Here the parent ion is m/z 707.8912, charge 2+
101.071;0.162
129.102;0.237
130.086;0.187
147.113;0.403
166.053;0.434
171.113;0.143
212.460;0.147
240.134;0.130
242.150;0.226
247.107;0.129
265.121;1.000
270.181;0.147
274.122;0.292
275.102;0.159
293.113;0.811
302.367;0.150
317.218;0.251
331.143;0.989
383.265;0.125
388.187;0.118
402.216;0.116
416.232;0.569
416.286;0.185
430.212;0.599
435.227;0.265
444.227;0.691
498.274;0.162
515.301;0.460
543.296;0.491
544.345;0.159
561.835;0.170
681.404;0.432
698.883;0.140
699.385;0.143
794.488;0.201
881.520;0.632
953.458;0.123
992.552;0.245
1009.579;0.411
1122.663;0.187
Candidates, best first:
* EYIQSLHQVGIK: almost certain
PTMs: none; Mass error: +4.4 ppm; Intensity explained: 53%; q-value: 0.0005; Protein's organism: Legionella pneumophila; Observed mass: 1413.768 Da; Residues whose order the peaks leave open: E1-Y2, G10-I11
Ions assigned: 101.07 imm. Q, 129.10 y1-H2O, 130.09 y1-NH3, 147.11 y1, 171.11 internal-GI, 242.15 internal-IQ, 265.12 a2, 270.18 internal-VGI, 275.10 b2-H2O, 293.11 b2, 317.22 y3, 388.19 b3-H2O, 416.29 y4, 544.35 y5, 561.84 y10 2+, 681.40 y6, 698.88 precursor-H2O 2+, 699.39 precursor-H2O 2+ iso1, 794.49 y7, 881.52 y8, 992.55 y9-NH3, 1009.58 y9, 1122.66 y10

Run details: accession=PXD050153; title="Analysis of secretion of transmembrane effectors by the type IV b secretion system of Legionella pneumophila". The specimen is from Legionella pneumophila. The digestion used trypsin. Fragmentation by HCD; spectra measured on Q Exactive.